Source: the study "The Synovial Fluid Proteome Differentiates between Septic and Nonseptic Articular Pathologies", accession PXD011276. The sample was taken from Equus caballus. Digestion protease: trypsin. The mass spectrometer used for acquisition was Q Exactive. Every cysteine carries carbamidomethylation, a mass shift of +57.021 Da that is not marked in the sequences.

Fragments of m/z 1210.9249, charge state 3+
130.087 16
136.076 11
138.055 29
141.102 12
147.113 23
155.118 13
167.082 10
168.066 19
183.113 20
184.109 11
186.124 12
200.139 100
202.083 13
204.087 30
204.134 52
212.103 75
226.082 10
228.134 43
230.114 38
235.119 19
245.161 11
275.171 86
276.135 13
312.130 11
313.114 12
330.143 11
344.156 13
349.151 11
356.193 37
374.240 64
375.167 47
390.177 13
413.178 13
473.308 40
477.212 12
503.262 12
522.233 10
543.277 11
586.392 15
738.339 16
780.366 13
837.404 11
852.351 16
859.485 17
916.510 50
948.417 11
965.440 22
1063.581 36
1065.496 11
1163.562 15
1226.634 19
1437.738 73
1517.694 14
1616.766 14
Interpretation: NIQFNYPHTSVTDVTQNSFPNYFGGSEIVVAGK (confidence 99%)
Matched intensity: 78%
Bonds covered: 17 of 32
From protein: Inter-alpha-trypsin inhibitor heavy chain 2 (ITIH2, F7DAF6)
Protein positions: 500-532
Observed mass: 3629.753 Da
Residues the ladder does not order: N1-I2, N5-Y6, P7-D13, T15-F19, P20-N21, G25-E27
Ion assignments:
130.087: y1-17
136.076: Y immonium
147.113: y1
184.109: int PN-28
186.124: y2-18
200.139: a2
202.083: int NS
204.134: y2
212.103: int PN
228.134: b2
230.114: int TQ
235.119: int PH
275.171: y3
276.135: int QF
312.130: int QNS-18
330.143: int QNS
344.156: int TQN
349.151: int NSF
356.193: b3
374.240: y4
375.167: int NYP
390.177: int QFN
473.308: y5
477.212: int QNSF
503.262: b4
522.233: int FNYP
586.392: y6
780.366: b6
859.485: y9
916.510: y10
1063.581: y11
1226.634: y12
1437.738: y14
1517.694: b13
1616.766: b14